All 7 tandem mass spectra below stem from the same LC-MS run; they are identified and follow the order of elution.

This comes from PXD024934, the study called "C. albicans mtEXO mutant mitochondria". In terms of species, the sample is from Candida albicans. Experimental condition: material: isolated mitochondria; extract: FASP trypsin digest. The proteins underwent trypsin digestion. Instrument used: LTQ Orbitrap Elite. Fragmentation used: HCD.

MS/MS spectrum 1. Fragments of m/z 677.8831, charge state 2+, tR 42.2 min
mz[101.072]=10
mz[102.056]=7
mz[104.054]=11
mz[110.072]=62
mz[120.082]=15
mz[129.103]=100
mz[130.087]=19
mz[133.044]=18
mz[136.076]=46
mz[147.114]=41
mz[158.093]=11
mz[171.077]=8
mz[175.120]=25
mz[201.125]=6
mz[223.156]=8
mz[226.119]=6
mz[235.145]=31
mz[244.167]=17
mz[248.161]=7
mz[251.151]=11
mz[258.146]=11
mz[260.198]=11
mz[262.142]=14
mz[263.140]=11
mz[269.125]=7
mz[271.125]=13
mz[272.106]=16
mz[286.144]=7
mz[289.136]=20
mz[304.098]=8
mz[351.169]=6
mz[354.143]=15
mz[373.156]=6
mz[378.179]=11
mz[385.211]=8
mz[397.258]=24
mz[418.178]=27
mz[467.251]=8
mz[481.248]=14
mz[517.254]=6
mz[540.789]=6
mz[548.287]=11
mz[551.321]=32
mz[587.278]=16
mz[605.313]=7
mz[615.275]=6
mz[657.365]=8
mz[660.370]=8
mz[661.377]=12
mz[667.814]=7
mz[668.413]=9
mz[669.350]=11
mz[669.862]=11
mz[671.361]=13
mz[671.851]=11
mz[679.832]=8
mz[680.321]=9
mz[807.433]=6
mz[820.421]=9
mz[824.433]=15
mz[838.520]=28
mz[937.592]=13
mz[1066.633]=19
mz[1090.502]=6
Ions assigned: y1 = 147.114 | y2 = 260.198 | y3 = 397.258 | y6 = 668.413 | y8 = 838.520 | y9 = 937.592 | y10 = 1066.633 | b2 = 289.136 | b3 = 418.178 | b10²⁺ = 548.287 | y1-H2O = 129.103 | y1-NH3 = 130.087 | b2-H2O = 271.125 | b2-NH3 = 272.106 | b6-H2O = 669.350 | a1 = 133.044 | int. EVG = 286.144 | immonium E = 102.056 | immonium H = 110.072
Match: C[Carbamidomethyl]KEVGITAVHIK 0.99
Calculated monoisotopic mass: 1353.7439 Da
Precursor neutral mass: 1353.752 Da

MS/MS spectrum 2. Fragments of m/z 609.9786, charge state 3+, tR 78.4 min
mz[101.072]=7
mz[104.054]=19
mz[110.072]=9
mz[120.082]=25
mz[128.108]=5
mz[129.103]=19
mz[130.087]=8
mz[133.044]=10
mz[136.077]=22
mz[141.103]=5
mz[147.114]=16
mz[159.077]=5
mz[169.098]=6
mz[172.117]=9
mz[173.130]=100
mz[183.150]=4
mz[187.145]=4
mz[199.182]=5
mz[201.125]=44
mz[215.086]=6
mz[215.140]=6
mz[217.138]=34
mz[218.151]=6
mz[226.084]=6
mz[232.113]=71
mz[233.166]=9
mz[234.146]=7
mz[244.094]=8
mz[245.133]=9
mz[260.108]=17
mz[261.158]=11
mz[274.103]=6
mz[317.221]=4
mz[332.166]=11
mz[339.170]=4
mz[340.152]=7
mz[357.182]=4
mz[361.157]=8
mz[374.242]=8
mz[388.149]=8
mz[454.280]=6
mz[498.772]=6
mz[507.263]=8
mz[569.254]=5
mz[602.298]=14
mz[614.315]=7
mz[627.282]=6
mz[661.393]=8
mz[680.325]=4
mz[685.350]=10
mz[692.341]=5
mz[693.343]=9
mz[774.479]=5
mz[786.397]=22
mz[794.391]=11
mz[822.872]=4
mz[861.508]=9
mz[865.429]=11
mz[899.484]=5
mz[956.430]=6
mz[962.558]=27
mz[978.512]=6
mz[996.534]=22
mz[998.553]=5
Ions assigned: y1 = 147.114 | y2 = 218.151 | y3 = 317.221 | y4 = 454.280 | y5 = 614.315 | y6 = 685.350 | y7 = 786.397 | y8 = 899.484 | y9 = 996.534 | y9²⁺ = 498.772 | y13²⁺ = 692.341 | b2 = 201.125 | b3 = 332.166 | y1-H2O = 129.103 | y1-NH3 = 130.087 | a2 = 173.130 | int. TGD = 274.103 | int. TGDN = 388.149 | int. PLTAC[Carbamidomethyl]H = 680.325 | immonium M = 104.054 | immonium H = 110.072 | immonium C(cam) = 133.044
Match: SIMITGDNPLTAC[Carbamidomethyl]HVAK 0.99
Calculated monoisotopic mass: 1826.9019 Da
Precursor neutral mass: 1826.914 Da

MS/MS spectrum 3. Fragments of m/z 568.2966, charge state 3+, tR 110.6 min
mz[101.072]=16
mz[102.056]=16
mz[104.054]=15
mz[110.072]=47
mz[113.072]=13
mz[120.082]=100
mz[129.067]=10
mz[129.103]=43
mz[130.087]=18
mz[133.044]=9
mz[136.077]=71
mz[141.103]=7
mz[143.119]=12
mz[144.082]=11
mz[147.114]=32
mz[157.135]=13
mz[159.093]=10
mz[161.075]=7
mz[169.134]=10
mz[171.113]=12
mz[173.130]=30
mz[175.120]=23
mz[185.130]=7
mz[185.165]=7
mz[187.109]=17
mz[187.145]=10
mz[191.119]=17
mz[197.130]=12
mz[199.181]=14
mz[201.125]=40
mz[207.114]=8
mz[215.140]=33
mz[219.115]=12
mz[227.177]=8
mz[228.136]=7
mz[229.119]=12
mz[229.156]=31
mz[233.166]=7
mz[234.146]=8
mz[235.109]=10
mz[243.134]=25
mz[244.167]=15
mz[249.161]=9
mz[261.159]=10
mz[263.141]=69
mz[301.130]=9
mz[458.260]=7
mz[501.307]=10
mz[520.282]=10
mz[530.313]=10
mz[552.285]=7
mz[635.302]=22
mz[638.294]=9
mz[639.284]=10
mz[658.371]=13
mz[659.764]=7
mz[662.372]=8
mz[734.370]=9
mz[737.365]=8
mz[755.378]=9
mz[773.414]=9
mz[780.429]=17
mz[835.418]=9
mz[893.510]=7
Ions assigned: y1 = 147.114 | y5 = 520.282 | y6 = 635.302 | y7 = 734.370 | y8 = 835.418 | b7 = 755.378 | y1-H2O = 129.103 | y1-NH3 = 130.087 | b6-H2O = 638.294 | b6-NH3 = 639.284 | b7-H2O = 737.365 | a1 = 101.072 | immonium F = 120.082
Match: QPDPFAVLTVDGSQTK 0.90
Calculated monoisotopic mass: 1701.8574 Da
Precursor neutral mass: 1701.868 Da

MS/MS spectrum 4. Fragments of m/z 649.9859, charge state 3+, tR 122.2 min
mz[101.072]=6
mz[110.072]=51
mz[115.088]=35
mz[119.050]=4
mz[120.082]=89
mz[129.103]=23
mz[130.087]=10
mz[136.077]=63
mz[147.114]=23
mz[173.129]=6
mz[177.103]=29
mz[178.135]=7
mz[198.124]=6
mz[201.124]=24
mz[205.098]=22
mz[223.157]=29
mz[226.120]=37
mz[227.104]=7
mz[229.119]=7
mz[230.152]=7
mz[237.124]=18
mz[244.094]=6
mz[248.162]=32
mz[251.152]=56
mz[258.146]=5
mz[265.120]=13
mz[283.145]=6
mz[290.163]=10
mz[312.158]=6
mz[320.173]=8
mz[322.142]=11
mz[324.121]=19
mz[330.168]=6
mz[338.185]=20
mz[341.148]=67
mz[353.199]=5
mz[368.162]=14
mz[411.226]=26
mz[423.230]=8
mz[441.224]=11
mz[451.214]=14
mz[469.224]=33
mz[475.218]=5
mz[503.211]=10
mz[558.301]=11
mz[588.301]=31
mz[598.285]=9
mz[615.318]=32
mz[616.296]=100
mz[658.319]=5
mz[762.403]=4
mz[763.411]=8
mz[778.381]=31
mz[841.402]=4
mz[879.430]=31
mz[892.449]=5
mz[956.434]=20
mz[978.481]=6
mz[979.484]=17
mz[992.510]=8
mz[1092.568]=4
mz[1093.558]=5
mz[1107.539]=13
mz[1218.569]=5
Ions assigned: y1 = 147.114 | y2 = 248.162 | y3 = 411.226 | y4 = 558.301 | y5 = 615.318 | y6 = 778.381 | y7 = 879.430 | y8 = 992.510 | y9 = 1107.539 | b2 = 251.152 | b3 = 338.185 | b4 = 469.224 | b5 = 616.296 | b7 = 841.402 | b8 = 956.434 | y1-H2O = 129.103 | y1-NH3 = 130.087 | y2-H2O = 230.152 | y10-NH3 = 1218.569 | b3-H2O = 320.173 | b4-H2O = 451.214 | b5-H2O = 598.285 | b11-H2O²⁺ = 658.319 | a2 = 223.157 | a5 = 588.301 | int. LS-CO = 173.129 | int. GF-CO = 177.103 | int. PQ-CO = 198.124 | int. LS = 201.124 | int. GF = 205.098 | int. PQ = 226.120 | int. DL = 229.119 | int. TY-CO = 237.124 | int. QD = 244.094 | int. TY = 265.120 | int. DLT-H2O = 312.158 | int. TYG = 322.142 | int. DLT = 330.168 | int. PQD = 341.148 | int. YGF = 368.162 | immonium Q = 101.072 | immonium H = 110.072 | immonium F = 120.082 | immonium Y = 136.077
Match: HLSMFPQDLTYGFYTK 0.99
Calculated monoisotopic mass: 1946.9237 Da
Precursor neutral mass: 1946.936 Da

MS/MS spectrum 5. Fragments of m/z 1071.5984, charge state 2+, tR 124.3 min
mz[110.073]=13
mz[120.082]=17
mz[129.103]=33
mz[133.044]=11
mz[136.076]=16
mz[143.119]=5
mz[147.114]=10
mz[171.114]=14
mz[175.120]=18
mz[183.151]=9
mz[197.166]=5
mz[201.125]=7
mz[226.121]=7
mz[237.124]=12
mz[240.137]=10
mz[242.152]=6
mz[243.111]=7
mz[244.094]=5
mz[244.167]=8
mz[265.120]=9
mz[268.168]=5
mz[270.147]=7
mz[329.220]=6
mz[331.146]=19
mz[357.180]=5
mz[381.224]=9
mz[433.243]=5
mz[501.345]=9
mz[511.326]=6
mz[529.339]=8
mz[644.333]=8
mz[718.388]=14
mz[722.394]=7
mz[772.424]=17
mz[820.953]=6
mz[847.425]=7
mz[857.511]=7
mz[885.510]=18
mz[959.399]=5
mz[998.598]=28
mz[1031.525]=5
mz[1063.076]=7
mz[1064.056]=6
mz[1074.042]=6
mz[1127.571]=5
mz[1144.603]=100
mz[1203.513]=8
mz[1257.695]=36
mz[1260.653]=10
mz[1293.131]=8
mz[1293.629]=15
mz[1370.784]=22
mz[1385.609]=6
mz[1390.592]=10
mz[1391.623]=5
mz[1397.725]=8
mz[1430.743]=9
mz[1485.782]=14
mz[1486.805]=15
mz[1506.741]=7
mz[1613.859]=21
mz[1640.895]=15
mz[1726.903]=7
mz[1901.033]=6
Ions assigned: y1 = 175.120 | y6 = 718.388 | y7 = 847.425 | y10 = 1144.603 | y11 = 1257.695 | y12 = 1370.784 | y13 = 1485.782 | y14 = 1613.859 | y17 = 1901.033 | b3 = 329.220 | b5 = 529.339 | b7 = 772.424 | b8 = 885.510 | b9 = 998.598 | y10-NH3 = 1127.571 | b5-H2O = 511.326 | a5 = 501.345 | a8 = 857.511 | parent-NH3²⁺ = 1063.076 | int. IS = 201.125 | int. IQ = 242.152 | int. NQ = 243.111 | int. QD = 244.094 | int. IQD = 357.180
Match: KISSIQDILPSLELSNQTR 0.99
Calculated monoisotopic mass: 2141.1692 Da
Precursor neutral mass: 2141.182 Da

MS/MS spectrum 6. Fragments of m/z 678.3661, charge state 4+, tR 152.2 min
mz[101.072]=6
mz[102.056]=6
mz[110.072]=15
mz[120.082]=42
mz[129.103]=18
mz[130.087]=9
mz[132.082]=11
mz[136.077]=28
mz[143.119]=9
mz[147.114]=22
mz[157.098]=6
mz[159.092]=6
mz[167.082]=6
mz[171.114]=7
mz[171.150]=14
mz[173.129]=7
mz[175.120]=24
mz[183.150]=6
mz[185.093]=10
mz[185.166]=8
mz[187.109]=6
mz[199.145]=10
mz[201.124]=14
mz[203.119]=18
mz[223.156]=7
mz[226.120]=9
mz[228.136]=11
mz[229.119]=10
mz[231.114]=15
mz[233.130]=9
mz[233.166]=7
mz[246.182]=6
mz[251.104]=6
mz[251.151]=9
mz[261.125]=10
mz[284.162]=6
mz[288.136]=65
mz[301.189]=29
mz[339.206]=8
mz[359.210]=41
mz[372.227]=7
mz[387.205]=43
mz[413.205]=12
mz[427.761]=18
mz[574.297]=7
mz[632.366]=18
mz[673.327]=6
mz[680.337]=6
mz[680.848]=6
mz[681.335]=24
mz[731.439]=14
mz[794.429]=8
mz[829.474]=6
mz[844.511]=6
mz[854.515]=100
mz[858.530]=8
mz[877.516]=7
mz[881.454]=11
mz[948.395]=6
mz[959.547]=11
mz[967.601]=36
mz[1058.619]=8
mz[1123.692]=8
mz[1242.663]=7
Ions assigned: y1 = 147.114 | y2 = 246.182 | y6 = 632.366 | y7 = 731.439 | y8 = 844.511 | y9 = 959.547 | y10 = 1058.619 | b2 = 251.151 | b7 = 681.335 | b8 = 794.429 | b9 = 881.454 | y1-H2O = 129.103 | y1-NH3 = 130.087 | b12-NH3²⁺ = 574.297 | a2 = 223.156 | int. PSV = 284.162 | int. PSVE = 413.205 | int. PSVEPY = 673.327 | immonium E = 102.056 | immonium H = 110.072 | immonium Y = 136.077
Match: HIASTNGLSPSVEPYVVDLVSEVAVK 0.90
Calculated monoisotopic mass: 2709.4225 Da
Precursor neutral mass: 2709.435 Da

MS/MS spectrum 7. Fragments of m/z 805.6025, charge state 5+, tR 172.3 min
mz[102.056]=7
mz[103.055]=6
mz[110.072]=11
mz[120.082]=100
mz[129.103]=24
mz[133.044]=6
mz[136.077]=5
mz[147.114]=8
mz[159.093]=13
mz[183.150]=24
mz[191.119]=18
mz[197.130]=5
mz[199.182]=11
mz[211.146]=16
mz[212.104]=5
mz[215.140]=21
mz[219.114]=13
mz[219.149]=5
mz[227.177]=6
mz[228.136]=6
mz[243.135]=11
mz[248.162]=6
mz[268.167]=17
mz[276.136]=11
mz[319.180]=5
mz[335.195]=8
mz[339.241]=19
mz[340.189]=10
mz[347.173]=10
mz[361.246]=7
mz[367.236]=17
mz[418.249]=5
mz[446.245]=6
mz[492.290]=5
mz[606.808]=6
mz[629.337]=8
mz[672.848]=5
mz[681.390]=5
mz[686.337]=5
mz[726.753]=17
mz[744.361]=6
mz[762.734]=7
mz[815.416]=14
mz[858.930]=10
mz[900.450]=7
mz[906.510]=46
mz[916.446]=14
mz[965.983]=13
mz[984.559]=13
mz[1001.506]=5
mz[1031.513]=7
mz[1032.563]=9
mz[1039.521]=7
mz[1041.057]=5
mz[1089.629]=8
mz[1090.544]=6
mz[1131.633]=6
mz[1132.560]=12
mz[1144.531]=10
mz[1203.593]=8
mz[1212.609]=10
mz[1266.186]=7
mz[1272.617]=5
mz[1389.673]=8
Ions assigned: y1 = 147.114 | y2 = 248.162 | y3 = 335.195 | y5 = 629.337 | y6 = 744.361 | y8 = 900.450 | y10 = 1144.531 | y11 = 1272.617 | y14²⁺ = 815.416 | y15²⁺ = 858.930 | y16²⁺ = 916.446 | y17²⁺ = 965.983 | y18²⁺ = 1039.521 | b2 = 219.114 | b3 = 276.136 | b4 = 347.173 | b5 = 446.245 | b14²⁺ = 672.848 | b32³⁺ = 1132.560 | y1-H2O = 129.103 | y3-H2O²⁺ = 159.093 | a2 = 191.119 | a4 = 319.180 | a5 = 418.249 | int. PL-CO = 183.150 | int. PL = 211.146 | int. IE-CO = 215.140 | int. GAV = 228.136 | int. IE = 243.135 | immonium E = 102.056 | immonium F = 120.082 | immonium C(cam) = 133.044
Match: FAGAVLDGLAGEKDVIEC[Carbamidomethyl]TFVDSPLFKDEGVDFFSTK 0.99
Calculated monoisotopic mass: 4022.9500 Da
Precursor neutral mass: 4022.976 Da